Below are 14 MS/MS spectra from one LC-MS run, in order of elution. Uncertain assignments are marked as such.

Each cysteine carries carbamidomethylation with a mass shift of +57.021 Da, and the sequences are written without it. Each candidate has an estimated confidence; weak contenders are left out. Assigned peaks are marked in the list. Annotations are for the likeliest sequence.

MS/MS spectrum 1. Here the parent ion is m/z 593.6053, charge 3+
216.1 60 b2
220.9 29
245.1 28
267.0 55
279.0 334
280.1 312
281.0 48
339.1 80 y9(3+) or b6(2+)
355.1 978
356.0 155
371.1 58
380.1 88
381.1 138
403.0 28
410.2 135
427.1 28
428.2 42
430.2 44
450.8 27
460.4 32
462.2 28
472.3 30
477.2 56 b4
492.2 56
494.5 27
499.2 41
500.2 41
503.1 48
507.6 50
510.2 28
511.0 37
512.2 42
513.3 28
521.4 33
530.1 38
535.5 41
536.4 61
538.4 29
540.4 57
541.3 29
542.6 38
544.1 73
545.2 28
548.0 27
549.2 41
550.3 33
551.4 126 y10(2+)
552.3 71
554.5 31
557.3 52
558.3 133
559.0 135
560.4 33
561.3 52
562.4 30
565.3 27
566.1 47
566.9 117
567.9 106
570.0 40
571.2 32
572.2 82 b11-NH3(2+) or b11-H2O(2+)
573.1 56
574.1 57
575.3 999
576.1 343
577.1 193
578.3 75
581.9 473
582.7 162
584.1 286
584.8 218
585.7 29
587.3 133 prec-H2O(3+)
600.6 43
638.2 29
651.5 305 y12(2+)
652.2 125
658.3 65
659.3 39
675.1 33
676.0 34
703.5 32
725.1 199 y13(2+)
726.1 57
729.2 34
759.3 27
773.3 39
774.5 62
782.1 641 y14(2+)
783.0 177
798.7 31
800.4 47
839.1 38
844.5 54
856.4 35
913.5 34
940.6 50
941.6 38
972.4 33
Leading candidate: TNNFTVSAMHGDMPQK as its M+1 isotope
ID confidence: firm, 99%
Other possibilities: none in contention

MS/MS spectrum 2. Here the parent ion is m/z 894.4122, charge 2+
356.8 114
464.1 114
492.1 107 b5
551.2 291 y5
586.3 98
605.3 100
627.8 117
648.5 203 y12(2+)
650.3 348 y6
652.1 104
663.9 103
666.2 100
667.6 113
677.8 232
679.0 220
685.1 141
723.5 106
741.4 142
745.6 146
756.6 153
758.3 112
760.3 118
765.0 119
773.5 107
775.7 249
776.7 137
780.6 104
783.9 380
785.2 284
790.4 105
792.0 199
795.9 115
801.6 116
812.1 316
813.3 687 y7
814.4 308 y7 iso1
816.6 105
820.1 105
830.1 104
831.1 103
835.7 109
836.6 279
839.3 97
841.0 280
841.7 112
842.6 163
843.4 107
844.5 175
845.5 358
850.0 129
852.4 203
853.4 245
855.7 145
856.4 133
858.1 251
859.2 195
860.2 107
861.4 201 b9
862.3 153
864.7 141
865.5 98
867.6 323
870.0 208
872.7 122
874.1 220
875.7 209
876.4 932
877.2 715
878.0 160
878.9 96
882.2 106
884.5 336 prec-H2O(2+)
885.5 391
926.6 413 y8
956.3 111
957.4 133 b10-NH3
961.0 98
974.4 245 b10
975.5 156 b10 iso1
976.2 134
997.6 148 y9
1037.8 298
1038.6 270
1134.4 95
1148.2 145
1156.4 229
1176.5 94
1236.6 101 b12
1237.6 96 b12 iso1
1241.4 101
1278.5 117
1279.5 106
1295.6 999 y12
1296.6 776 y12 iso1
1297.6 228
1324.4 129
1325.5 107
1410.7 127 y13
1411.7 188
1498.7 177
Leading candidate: MSASDPNSAIYVTDSTK as its M+1 isotope
ID confidence: firm, 99%
Other possibilities: none in contention

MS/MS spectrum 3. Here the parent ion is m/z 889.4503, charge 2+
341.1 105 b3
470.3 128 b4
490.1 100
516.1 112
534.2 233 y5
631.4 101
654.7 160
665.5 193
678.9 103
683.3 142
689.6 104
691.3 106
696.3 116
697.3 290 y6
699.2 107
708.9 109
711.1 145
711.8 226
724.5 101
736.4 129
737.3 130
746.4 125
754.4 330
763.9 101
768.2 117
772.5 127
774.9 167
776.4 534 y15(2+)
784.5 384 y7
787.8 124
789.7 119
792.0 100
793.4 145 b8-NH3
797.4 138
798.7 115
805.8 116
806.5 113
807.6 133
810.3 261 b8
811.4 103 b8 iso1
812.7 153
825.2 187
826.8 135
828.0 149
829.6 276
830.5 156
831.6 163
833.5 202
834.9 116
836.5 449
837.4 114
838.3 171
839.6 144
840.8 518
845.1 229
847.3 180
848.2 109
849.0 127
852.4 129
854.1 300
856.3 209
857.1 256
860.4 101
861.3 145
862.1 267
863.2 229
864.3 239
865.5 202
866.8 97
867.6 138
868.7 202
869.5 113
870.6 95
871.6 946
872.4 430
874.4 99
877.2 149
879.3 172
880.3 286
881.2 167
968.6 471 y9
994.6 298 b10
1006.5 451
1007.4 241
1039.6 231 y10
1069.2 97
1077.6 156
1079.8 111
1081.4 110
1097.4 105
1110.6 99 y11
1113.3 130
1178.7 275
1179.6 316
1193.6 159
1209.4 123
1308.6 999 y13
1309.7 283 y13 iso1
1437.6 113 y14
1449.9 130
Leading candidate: IINEPTAAALSYGTNN[Deamidated]K
ID confidence: tentative, 50%
Other possibilities: IINEPTAAALSYGTN[Deamidated]NK, tentative, 50%

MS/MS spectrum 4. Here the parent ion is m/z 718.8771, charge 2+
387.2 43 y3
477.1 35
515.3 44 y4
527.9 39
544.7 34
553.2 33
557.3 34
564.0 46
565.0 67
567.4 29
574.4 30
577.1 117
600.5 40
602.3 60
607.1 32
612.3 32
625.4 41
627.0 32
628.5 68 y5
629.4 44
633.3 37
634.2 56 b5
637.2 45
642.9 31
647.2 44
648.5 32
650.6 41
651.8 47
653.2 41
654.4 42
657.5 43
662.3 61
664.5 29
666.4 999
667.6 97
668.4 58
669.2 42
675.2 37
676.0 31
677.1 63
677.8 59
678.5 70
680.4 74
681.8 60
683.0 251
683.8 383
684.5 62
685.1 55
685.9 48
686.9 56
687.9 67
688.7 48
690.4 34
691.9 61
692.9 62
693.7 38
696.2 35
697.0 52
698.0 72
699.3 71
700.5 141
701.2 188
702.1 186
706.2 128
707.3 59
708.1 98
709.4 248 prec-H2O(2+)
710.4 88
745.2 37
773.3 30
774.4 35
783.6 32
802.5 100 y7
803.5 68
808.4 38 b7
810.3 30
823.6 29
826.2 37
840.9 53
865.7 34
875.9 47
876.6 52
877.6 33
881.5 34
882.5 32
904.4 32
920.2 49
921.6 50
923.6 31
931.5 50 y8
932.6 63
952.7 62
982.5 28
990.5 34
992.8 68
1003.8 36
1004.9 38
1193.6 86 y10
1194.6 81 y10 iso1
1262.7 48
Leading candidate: IEDFESSLQVLR as its M+1 isotope
ID confidence: tentative, 60%
Other possibilities: something unlisted, tentative, 40%

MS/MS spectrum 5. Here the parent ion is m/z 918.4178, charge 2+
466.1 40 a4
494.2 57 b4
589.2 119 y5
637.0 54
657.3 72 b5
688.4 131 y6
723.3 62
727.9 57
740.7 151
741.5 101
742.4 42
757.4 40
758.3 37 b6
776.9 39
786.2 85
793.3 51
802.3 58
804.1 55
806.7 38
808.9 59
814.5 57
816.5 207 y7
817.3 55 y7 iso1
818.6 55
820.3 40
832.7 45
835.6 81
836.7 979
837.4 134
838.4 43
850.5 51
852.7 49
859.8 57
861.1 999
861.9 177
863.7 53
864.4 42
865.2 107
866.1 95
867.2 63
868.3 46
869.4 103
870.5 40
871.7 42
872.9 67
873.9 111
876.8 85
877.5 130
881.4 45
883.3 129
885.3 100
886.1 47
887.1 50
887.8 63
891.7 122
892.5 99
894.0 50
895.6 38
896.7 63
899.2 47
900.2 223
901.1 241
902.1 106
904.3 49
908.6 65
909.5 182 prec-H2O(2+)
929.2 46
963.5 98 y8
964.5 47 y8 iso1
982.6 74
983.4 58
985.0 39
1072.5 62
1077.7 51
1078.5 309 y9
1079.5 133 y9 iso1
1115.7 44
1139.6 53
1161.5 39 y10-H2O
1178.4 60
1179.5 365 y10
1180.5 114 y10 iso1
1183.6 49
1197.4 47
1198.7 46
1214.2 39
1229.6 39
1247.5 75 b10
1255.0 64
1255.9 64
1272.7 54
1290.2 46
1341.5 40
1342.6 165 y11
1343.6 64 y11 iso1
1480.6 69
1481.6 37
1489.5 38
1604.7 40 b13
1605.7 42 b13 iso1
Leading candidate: MTNFYTN[Deamidated]FQVDEIGR
ID confidence: good, 95%
Other possibilities: none in contention

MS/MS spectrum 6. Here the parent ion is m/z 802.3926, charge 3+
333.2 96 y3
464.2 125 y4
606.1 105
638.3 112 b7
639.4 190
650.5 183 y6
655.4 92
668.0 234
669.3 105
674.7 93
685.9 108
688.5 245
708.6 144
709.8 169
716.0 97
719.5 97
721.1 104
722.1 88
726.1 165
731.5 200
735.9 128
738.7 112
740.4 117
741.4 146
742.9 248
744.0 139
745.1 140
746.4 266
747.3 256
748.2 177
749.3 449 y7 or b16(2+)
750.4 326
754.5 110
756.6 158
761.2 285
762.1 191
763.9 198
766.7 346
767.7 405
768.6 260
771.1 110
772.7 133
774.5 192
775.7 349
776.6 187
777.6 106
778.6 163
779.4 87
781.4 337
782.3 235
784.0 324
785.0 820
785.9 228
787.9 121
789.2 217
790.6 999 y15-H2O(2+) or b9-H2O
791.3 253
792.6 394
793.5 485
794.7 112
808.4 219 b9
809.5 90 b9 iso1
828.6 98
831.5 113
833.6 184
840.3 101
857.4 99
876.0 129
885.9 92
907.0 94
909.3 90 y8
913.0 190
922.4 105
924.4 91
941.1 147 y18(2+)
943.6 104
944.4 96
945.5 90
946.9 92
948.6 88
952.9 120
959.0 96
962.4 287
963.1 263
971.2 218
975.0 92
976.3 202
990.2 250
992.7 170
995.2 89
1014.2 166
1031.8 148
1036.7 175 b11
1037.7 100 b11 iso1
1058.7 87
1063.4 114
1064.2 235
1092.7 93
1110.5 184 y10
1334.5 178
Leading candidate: PAAADVIGIDLGTTNSCVSVMEGK
ID confidence: good, 90%
Other possibilities: none in contention

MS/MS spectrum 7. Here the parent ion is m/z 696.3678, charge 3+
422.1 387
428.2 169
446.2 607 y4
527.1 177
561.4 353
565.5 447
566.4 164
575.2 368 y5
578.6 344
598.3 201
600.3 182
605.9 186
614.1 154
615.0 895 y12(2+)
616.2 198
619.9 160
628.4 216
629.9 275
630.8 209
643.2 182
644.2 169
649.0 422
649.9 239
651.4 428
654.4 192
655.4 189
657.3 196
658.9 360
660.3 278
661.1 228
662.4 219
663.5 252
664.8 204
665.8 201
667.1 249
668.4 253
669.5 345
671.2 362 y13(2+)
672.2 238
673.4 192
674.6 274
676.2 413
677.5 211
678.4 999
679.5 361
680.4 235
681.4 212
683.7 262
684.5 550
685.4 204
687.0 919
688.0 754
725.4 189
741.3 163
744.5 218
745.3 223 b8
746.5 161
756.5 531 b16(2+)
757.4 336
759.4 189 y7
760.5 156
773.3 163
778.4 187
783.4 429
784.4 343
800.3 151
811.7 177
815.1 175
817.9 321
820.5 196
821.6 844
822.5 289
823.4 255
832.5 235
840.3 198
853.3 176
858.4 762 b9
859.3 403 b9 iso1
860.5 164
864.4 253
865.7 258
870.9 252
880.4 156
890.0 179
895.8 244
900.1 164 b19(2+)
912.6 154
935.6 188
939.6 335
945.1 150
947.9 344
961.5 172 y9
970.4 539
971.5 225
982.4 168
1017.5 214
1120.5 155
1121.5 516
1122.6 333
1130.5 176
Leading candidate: VVGGEMTAIPGISDAIEGTIR as its M+1 isotope
ID confidence: firm, 99%
Other possibilities: none in contention

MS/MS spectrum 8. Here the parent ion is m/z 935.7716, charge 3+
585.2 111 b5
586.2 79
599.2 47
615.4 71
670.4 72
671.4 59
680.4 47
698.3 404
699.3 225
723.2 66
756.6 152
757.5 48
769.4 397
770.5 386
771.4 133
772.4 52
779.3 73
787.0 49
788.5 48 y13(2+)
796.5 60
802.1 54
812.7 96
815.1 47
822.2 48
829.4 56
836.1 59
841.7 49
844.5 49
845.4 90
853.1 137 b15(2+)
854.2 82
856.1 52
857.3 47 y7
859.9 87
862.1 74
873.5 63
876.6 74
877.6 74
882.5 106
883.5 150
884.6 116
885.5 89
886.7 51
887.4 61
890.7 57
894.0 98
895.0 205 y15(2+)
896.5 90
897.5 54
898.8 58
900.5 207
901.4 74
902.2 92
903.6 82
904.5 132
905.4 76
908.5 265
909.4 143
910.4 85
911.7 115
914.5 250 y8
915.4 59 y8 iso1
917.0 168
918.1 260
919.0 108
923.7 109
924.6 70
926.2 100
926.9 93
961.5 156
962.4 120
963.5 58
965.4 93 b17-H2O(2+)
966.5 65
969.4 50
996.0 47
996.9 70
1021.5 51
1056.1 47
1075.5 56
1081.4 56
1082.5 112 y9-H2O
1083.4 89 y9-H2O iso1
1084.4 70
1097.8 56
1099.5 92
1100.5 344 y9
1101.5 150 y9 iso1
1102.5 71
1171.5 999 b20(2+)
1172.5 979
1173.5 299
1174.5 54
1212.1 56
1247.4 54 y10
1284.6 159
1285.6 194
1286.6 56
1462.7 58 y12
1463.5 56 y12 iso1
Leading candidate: LRAEDVQGM[Oxidation]NVLTNFWGMDFTTDK as its M+1 isotope
ID confidence: good, 90%
Other possibilities: none in contention

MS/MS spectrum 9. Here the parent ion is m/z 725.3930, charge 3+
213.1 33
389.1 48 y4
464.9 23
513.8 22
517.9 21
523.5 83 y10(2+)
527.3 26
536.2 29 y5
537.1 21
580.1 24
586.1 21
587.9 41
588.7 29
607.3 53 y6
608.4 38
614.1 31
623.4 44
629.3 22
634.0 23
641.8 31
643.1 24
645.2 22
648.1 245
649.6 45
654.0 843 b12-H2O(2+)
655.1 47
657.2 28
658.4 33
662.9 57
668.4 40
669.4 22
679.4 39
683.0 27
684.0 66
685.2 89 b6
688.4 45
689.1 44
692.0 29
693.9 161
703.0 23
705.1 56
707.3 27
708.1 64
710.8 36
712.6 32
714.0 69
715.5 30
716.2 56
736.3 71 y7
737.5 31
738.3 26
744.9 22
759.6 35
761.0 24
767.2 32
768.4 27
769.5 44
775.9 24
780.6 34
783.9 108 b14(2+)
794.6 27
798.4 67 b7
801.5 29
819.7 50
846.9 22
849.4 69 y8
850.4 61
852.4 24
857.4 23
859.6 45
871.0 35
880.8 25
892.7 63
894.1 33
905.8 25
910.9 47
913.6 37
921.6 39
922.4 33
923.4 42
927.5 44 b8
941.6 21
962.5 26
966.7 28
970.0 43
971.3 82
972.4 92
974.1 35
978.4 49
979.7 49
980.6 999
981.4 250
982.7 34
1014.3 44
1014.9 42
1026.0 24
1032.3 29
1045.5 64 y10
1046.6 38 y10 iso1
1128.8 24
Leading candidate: TVEKQVLQ[Deamidated]SNPVLEAFGNAK as its M+1 isotope
ID confidence: tentative, 45%
Other possibilities: TVEQKVLESNPVLEAFGNAK as its M+1 isotope, speculative, 35%; TVEKQVLQSN[Deamidated]PVLEAFGNAK as its M+1 isotope, speculative, 5%

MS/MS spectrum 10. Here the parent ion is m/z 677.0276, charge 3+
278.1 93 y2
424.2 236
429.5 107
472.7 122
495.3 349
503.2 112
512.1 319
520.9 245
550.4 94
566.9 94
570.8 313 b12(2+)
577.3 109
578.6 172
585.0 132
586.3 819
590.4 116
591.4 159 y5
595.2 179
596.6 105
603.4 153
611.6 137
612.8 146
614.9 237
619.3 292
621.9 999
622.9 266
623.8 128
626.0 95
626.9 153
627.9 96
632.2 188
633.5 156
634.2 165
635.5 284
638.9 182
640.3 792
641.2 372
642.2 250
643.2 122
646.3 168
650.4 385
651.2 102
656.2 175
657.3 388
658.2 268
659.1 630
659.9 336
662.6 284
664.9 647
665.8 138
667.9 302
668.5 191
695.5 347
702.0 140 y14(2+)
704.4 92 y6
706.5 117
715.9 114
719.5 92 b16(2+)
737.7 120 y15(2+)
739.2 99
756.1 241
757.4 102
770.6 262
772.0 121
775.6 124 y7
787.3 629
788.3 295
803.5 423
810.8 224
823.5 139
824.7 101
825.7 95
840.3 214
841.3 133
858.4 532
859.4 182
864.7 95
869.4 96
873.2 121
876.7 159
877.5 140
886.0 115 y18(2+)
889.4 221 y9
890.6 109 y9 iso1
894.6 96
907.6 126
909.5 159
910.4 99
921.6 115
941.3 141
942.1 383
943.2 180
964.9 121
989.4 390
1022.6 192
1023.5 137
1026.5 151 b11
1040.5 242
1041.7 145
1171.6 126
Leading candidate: AGEPVTADDLGLGGALTVLMK as its M+1 isotope
ID confidence: fair, 65%
Other possibilities: something unlisted, speculative, 35%

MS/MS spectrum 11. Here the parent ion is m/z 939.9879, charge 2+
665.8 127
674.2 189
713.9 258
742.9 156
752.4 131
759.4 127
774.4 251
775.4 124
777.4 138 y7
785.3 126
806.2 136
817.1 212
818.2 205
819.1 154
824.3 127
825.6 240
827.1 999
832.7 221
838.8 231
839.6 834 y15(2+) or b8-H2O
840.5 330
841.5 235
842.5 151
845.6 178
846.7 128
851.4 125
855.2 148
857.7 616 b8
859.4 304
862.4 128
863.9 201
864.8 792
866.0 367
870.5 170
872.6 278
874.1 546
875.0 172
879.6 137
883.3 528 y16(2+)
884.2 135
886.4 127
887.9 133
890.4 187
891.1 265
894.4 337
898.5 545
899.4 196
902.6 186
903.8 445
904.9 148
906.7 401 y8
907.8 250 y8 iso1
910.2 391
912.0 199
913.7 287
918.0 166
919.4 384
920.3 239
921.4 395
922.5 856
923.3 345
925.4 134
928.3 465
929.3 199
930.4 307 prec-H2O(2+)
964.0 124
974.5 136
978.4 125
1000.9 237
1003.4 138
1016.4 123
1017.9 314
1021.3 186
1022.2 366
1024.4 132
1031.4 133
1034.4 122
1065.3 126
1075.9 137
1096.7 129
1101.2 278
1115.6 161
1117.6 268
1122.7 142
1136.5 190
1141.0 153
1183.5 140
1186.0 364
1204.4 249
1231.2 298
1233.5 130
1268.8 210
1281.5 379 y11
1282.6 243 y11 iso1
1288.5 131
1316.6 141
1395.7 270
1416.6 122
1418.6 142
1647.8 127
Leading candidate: ISPSVIFIDEVDSMLGR as its M+1 isotope
ID confidence: tentative, 40%
Other possibilities: something unlisted, tentative, 60%

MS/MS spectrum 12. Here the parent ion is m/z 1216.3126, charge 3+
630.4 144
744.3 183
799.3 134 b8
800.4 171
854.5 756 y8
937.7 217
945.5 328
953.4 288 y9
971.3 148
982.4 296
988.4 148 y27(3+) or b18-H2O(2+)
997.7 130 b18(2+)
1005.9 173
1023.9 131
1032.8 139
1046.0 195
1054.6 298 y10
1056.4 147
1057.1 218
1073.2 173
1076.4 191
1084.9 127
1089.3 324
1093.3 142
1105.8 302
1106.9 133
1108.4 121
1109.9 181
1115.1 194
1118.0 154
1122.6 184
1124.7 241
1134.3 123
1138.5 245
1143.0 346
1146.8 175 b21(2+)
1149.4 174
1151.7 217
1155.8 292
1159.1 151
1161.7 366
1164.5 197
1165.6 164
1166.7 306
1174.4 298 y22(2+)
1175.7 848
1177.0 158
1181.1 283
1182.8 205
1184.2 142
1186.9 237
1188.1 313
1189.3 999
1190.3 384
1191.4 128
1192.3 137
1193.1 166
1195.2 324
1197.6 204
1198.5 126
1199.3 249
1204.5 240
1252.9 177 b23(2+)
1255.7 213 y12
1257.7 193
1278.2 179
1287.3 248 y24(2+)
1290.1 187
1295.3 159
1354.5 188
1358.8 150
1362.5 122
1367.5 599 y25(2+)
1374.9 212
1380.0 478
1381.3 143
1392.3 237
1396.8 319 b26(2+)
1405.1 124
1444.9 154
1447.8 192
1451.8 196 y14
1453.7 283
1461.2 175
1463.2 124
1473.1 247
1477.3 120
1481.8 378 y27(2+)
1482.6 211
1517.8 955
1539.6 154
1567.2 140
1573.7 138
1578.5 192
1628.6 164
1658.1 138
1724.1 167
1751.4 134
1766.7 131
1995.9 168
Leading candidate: SLIEAVADNCPEAFIHIISNPVNSTVPIAAEILK as its M+1 isotope
ID confidence: firm, 99%
Other possibilities: none in contention

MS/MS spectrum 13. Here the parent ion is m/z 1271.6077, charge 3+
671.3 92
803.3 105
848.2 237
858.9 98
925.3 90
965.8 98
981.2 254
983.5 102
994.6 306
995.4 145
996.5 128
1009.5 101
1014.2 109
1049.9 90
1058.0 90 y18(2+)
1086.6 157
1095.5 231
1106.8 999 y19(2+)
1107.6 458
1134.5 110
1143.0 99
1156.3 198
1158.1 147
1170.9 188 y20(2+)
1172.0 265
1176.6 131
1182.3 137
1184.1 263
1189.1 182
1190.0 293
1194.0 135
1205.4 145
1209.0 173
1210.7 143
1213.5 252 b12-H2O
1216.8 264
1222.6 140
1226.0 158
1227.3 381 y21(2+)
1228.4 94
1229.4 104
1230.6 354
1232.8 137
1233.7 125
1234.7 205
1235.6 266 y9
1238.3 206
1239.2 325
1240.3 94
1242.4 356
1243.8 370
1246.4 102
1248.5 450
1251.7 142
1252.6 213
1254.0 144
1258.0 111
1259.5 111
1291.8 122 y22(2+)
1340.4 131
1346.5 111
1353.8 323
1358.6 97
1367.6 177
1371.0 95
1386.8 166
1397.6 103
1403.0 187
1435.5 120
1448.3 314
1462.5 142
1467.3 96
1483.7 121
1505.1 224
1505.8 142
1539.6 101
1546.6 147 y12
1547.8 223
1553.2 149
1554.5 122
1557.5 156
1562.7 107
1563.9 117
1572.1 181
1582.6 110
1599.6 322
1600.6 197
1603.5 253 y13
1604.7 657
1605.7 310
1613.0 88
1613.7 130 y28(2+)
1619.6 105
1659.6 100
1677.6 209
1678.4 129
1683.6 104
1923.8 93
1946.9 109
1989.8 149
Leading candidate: VSAEAESDNIQSELKPGIDLLGPVDELFFDMYDR
ID confidence: tentative, 55%
Other possibilities: something unlisted, tentative, 45%

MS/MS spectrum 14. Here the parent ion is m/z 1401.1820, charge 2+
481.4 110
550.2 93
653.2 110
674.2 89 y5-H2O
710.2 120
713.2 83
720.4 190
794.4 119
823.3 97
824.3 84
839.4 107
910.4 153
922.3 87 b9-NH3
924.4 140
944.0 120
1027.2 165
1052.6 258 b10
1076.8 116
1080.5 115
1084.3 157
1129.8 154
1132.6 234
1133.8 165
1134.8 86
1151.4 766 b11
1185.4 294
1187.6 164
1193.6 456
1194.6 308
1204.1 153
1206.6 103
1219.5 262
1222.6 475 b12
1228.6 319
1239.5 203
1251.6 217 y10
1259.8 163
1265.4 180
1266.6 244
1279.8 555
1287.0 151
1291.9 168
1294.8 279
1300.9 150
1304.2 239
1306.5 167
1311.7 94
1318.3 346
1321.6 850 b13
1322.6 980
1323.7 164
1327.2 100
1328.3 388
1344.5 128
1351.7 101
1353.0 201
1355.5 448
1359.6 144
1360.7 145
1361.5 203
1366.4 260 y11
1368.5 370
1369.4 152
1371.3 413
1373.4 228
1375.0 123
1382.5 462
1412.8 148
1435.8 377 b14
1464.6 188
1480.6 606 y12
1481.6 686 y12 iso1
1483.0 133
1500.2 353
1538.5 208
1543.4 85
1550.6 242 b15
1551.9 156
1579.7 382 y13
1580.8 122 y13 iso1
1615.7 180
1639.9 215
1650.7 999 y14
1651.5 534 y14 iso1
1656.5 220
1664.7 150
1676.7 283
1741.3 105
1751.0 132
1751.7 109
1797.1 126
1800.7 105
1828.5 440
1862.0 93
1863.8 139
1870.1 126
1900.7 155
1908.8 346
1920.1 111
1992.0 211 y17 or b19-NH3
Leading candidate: VALQSPDVELVAVNDPFITTDYMTY
ID confidence: good, 90%
Other possibilities: none in contention

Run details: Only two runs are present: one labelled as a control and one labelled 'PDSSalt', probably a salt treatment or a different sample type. Proteins were digested with trypsin. Fragment ions were generated by CID. Expect fragment mass errors of up to 0.5 m/z.